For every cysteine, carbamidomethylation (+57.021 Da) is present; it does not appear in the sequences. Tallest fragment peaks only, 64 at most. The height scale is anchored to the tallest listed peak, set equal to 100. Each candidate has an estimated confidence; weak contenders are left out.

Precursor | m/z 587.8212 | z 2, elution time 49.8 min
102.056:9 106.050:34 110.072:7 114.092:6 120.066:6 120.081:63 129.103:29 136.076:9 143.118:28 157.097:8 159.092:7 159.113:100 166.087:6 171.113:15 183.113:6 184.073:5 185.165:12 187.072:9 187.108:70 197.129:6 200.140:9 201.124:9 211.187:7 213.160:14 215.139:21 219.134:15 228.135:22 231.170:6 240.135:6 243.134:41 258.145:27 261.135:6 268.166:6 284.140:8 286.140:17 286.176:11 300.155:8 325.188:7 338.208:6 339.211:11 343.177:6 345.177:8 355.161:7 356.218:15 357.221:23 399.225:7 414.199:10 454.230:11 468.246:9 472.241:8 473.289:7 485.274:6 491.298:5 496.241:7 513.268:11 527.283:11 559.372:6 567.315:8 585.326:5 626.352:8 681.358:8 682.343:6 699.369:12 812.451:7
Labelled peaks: 106.050 is y1+ | 219.134 is y2+ | 187.108 is b2+ | 286.176 is b3+ | 472.241 is b5+ | 585.326 is b6+ | 699.369 is b7+ | 812.451 is b8+ | 201.124 is y2-H2O+ | 258.145 is y3-H2O+ | 345.177 is y4-H2O+ | 268.166 is b3-H2O+ | 325.188 is b4-H2O+ | 454.230 is b5-H2O+ | 567.315 is b6-H2O+ | 681.358 is b7-H2O+ | 682.343 is b7-NH3+ | 159.113 is a2+ | 286.140 is internal VGE | 300.155 is internal GEL | 399.225 is internal VGEL | 414.199 is internal GELN | 102.056 is E immonium
Best hit: SVVGELNISGLS - 99%
Modifications: none
Calculated mass: 1173.6241 Da
Explained intensity: 45%
Measured neutral mass: 1173.628 Da
Peptide ends: one end was not made by the enzyme

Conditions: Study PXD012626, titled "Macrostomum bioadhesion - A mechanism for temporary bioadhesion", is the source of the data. Taxon: Macrostomum lignano. Sample conditions: strain: DV1; material: tail tissue; extract: deglycosylated. The enzyme used for digestion was Lys-N. Which instrument and fragmentation? Q Exactive and HCD.